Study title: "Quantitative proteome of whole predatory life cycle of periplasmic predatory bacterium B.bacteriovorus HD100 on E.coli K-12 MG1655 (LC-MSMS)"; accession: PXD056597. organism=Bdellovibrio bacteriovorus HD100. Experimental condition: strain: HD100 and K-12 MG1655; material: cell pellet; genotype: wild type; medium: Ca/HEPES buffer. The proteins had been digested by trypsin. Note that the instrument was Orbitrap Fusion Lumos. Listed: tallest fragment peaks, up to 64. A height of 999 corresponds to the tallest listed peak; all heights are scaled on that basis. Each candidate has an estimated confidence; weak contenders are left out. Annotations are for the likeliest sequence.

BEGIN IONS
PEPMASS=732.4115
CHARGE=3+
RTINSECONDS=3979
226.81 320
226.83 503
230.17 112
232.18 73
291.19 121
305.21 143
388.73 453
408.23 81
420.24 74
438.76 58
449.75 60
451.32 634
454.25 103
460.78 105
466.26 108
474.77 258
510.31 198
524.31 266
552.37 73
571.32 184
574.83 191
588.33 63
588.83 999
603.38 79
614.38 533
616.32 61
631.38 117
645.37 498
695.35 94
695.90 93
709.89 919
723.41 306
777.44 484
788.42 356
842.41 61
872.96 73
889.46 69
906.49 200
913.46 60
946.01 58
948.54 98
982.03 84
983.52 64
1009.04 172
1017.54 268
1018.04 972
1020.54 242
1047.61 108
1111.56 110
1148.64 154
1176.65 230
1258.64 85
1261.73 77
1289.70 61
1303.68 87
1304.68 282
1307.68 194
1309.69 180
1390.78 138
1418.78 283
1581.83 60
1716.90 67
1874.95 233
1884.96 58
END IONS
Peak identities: y1 at 451.32 | y2 at 614.38 | y3 at 777.44 | y4 at 906.49 | b4^2 at 388.73 | b6 at 948.54 | b6^2 at 474.77 | b7 at 1047.61 | b7^2 at 524.31 | b8 at 1176.65 | b8^2 at 588.83 | b9^2 at 645.37 | b10 at 1418.78 | b10^2 at 709.89 | b11 at 1581.83 | b12^2 at 872.96 | y4-17 at 889.46 | b6-17^2 at 466.26 | a10 at 1390.78 | whole tag at 305.21
Possible sequences: {"[+304.2071]-SRIDTAVELEYYK[+304.2071]": "99%"}
Modified residues: a TMTpro tag on the N-terminus and a TMTpro tag on K13; Formula: C87[13C]14H161N19[15N]4O30; Calculated mass: 2194.2131 Da; Share of listed intensity explained: 48%; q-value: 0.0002; Taxon: Bdellovibrio bacteriovorus; Precursor neutral mass: 2194.213 Da; Stretches of unproven order: S1-D4, T5-A6